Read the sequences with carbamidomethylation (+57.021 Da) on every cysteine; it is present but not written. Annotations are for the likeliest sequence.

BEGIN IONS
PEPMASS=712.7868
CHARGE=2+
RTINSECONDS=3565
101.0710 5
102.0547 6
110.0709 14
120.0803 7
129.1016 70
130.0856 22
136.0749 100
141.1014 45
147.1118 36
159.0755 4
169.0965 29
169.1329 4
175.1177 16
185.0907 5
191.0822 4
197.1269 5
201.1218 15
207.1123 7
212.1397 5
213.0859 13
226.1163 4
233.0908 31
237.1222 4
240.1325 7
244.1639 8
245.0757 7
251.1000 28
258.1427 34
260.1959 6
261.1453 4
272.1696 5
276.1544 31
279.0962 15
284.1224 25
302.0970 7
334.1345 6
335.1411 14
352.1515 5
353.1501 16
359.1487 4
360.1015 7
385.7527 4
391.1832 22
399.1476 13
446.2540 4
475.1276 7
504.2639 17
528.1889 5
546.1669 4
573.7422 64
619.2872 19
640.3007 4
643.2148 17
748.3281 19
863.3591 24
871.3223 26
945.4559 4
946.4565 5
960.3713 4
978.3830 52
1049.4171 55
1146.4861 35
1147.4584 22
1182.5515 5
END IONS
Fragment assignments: y1 +K at 147.1118 | y2 +E at 276.1544 | y3 +D at 391.1832 | y4 +L at 504.2639 | y5 +D at 619.2872 | y6 +E at 748.3281 | y7 +D at 863.3591 | y8 +D at 978.3830 | y9 +A at 1049.4171 | y10 +P at 1146.4861 | y10++ at 573.7422 | b2 +YD at 279.0962 | y1-H2O at 129.1016 | y1-NH3 at 130.0856 | y2-H2O at 258.1427 | y8-H2O at 960.3713 | a2 at 251.1000 | int(PA-CO) at 141.1014 | int(PA) at 169.0965 | int(DP-CO) at 185.0907 | int(DP) at 213.0859 | int(DE) at 245.0757 | int(DPA) at 284.1224 | int(ADD) at 302.0970 | int(DDE) at 360.1015 | int(DPAD) at 399.1476 | int(DDED) at 475.1276 | int(PADDE) at 528.1889 | int(PADDED) at 643.2148 | Imm-E at 102.0547 | Imm-Y at 136.0749
Matches:
1) YDPADDEDLDEK (prob. 99%)
PTMs: none
Formula: C59H85N13O28
Precursor mass error: -2.6 ppm
Cleavages seen: 10 of 11
From protein: PRKAR (MEDL_1603, A0A8S3PWV4)
Position in protein: 177-188
Order taken from the database: Y1-D2

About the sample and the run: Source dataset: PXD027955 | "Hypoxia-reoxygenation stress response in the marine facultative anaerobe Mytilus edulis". This one is from Mytilus edulis. Recorded for this sample: material: digestive gland mitochondria; extract: phosphoprotein enrichment; treatment: normoxic control. The protease here was trypsin. The mass spectrometer was Q Exactive.